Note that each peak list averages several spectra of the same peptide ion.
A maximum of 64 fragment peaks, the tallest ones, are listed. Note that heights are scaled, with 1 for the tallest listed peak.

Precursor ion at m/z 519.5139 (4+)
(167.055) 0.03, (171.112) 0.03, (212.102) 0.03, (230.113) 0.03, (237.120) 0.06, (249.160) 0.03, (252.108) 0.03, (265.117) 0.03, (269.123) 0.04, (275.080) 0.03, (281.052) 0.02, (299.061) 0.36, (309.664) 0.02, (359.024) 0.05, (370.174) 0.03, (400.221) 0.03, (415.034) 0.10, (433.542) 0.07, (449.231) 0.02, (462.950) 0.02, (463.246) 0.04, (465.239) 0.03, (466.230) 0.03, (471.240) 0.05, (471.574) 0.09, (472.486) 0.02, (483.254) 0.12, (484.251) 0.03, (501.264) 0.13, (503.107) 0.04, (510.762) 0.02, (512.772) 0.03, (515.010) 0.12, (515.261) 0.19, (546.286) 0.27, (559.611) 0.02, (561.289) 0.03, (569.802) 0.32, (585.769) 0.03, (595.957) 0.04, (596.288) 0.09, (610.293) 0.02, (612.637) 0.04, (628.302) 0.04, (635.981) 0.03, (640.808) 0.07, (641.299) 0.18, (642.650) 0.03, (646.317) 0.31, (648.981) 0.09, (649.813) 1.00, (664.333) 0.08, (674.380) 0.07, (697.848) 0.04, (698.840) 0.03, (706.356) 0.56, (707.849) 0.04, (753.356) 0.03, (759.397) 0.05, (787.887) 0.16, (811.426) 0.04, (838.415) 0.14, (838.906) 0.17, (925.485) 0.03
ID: LGTQTYIC(+57.02)NVNHKPSNTK
Confidence: 99%
Molecular formula: C88H143N27O29S
Monoisotopic mass: 2074.0266 Da
Cleavages seen: 12 of 17
Interpreted peaks: y11(2+) 649.813, y12(2+) 706.356, y10(2+) 569.802, b6-H2O 646.317, y5 546.286, prec-NH3(4+) 515.261, y11-NH3(2+) 641.299, y14(2+) M+1 838.906, y13(2+) 787.887, y14(2+) 838.415, b5 501.264, b5-H2O 483.254, prec-H2O(4+) 515.010, b6 664.333, y11-H2O(2+) 640.808, y6 674.380, y11(3+) 433.542, TY-CO internal 237.120, y12(3+) 471.240, b7-H2O 759.397, y8(2+) 463.246, y12-NH3(2+) 697.848, y7 811.426, b5-H2O M+1 484.251, TY internal 265.117, b4 400.221, TQ internal 230.113, b2 171.112, C(+57.02)N internal 275.080, y8 925.485, TQ-H2O internal 212.102, y10-NH3(2+) 561.289, NH internal 252.108, y9(2+) 512.772, y4 449.231

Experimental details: Fragment ions were generated by HCD.